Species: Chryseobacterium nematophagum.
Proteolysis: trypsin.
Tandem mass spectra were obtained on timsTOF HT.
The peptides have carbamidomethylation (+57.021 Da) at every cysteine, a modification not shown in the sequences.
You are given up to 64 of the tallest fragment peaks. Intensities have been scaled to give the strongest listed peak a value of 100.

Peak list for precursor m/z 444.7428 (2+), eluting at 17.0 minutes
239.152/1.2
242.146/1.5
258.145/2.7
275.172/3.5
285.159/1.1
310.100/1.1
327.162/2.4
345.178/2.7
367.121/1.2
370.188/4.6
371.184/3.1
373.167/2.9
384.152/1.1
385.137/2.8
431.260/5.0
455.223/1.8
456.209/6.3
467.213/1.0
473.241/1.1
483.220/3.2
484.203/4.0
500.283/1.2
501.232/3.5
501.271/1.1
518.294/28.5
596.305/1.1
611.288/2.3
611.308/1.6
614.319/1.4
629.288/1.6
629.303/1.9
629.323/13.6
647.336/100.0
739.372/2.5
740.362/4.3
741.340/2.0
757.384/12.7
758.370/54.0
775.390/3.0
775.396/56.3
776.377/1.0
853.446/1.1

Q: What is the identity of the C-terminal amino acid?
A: Lysine (K).

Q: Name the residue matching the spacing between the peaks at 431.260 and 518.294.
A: The residue mass of serine (S) is 87.032, which matches the gap of 87.034.

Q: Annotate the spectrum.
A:
| m/z | ion |
|---|---|
| 258.15 | y2-NH3 |
| 275.17 | y2 |
| 431.26 | y4 |
| 500.28 | y5-H2O |
| 501.27 | y5-NH3 |
| 518.29 | y5 |
| 596.31 | b6-H2O |
| 614.32 | b6 |
| 629.32 | y6-H2O |
| 647.34 | y6 |
| 757.38 | y7-H2O |
| 758.37 | y7-NH3 |
| 775.40 | y7 |

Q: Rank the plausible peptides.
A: IQESGVQK
Reliability: 99%
Could also be: none in contention

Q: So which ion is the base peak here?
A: m/z 647.336 is assigned as y6, that is, the last 6 residues (ESGVQK), charge 1+.

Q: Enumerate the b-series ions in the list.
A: b6.

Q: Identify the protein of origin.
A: Alpha/beta hydrolase (D1632_03905, A0A3M7LG72), residues 273 to 280 (not unique: other genes encoding it, 1).

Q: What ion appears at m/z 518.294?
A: m/z: 518.294 | Ion: y5 | Description: the last 5 residues (SGVQK), charge 1+